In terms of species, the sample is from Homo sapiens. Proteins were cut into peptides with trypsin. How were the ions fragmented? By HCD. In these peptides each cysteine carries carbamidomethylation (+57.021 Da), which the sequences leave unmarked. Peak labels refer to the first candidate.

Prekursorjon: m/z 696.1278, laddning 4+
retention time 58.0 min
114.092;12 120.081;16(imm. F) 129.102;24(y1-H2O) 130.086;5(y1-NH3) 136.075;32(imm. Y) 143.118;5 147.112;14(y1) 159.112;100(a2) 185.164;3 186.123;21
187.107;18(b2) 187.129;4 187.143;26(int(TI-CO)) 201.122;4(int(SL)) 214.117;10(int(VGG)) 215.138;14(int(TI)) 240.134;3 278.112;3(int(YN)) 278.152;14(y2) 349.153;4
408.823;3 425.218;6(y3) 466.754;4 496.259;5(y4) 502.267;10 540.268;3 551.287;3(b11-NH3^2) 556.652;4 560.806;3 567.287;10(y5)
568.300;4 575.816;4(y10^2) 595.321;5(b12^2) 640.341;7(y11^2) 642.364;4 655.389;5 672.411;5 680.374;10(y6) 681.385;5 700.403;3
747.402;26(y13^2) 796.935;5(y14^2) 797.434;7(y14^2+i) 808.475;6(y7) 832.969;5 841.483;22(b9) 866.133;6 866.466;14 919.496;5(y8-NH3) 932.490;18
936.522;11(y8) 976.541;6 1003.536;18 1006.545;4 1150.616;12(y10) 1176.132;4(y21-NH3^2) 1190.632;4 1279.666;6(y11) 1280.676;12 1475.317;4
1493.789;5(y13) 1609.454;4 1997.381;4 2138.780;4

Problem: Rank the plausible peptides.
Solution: SVGGIRASLYNAVTIEDVQKLAAFMK, probability 99%

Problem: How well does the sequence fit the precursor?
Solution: Error -2.7 ppm vs. calculated m/z 696.1296.

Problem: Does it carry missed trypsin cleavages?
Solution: Cleavage was missed after R6 and K20, for a total of 2.

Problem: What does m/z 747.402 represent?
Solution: The peak at m/z 747.402 belongs to y13^2, i.e. the last 13 residues (TIEDVQKLAAFMK), charge 2+.